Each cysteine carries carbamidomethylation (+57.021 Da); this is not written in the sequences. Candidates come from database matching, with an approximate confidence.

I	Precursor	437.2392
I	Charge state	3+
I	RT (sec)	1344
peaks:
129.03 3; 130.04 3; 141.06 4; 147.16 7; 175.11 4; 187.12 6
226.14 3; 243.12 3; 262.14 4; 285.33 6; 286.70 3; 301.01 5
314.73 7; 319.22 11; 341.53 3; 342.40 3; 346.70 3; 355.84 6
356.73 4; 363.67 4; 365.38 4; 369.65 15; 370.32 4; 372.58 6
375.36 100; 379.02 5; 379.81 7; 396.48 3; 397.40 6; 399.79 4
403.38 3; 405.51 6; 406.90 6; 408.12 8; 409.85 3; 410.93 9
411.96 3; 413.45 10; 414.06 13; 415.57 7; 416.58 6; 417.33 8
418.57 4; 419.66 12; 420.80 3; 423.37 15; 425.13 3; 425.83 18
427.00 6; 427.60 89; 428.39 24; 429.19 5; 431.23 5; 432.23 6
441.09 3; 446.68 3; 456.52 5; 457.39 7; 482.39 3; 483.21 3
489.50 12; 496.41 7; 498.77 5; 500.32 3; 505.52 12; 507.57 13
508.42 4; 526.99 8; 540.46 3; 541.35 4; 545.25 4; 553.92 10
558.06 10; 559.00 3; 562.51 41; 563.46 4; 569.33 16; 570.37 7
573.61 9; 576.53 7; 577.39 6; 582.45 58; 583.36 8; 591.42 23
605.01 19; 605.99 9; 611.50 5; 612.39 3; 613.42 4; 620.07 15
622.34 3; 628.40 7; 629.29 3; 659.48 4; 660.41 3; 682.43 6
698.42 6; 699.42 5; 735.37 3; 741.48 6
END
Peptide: ADNKAQLHIGDK
Estimated probability: 0.99
Modifications: none | Error: +13.1 ppm | Intensity explained: 33% | Backbone bonds with an ion: 9 of 11 | Stretches of unproven order: K4-A5, H8-I9
Interpreted peaks:
mz,ion
147.16,y1
187.12,b2
262.14,y2
319.22,y3
375.36,y10³⁺
500.32,b5
505.52,y9²⁺
562.51,y10²⁺
569.33,y5
570.37,y5 iso1
582.45,b11²⁺
620.07,y11²⁺
628.40,b6
629.29,b6 iso1
682.43,y6
741.48,b7

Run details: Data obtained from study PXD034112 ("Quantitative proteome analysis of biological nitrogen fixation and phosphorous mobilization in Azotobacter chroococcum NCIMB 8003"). The digest was prepared with trypsin. Mass spectrometer: Orbitrap Fusion. Fragmentation method: CID. Fragment m/z values are accurate only to about 0.5.